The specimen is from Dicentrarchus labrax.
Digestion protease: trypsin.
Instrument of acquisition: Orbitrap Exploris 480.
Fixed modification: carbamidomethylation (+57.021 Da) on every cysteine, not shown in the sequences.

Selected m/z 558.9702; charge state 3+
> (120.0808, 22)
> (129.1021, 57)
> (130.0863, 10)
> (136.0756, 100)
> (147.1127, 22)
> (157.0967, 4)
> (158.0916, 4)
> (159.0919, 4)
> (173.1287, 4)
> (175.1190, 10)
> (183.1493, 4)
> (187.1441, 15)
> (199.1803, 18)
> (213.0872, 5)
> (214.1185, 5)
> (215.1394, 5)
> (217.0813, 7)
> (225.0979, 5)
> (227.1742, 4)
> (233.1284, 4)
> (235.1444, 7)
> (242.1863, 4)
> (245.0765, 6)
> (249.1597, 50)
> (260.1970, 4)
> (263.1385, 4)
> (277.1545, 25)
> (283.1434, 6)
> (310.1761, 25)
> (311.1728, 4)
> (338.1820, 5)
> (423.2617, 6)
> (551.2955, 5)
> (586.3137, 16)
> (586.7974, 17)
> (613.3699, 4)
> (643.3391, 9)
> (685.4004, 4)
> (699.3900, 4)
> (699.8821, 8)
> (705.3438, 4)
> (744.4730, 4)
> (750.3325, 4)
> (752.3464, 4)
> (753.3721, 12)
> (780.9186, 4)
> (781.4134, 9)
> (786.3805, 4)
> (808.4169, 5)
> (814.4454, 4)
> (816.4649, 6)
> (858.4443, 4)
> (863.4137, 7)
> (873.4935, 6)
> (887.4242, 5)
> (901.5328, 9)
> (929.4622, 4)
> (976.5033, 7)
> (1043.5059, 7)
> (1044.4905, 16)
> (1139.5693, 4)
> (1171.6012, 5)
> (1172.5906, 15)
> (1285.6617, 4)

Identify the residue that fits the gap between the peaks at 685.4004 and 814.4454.
With a residue mass of 129.0426, glutamine (Q) with deamidation matches the gap of 129.0450.

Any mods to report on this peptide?
Yes, it has deamidation on Q8.

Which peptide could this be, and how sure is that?
IYLIKDDQ[Deamidated]VYIYK
Certainty: near certain
Alternatives: n/a

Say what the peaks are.
129.1021  y1-18
130.0863  y1-17
136.0756  immonium Y
147.1127  y1
199.1803  LI-28 internal
217.0813  DQ[Deamidated]-28 internal
227.1742  LI internal
235.1444  VY-28 internal
242.1863  IK internal
245.0765  DQ[Deamidated] internal
249.1597  a2
263.1385  VY internal
277.1545  b2
310.1761  y2
423.2617  y3
586.7974  y9^2
643.3391  y10^2
685.4004  y5
699.8821  y11^2
781.4134  y12^2
814.4454  y6
929.4622  y7
1044.4905  y8
1172.5906  y9
1285.6617  y10

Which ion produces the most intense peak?
That's immonium Y at m/z 136.0756, in other words the immonium ion of tyrosine.

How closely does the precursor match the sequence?
Calculation gives m/z 558.9712, hence an error of -1.7 ppm.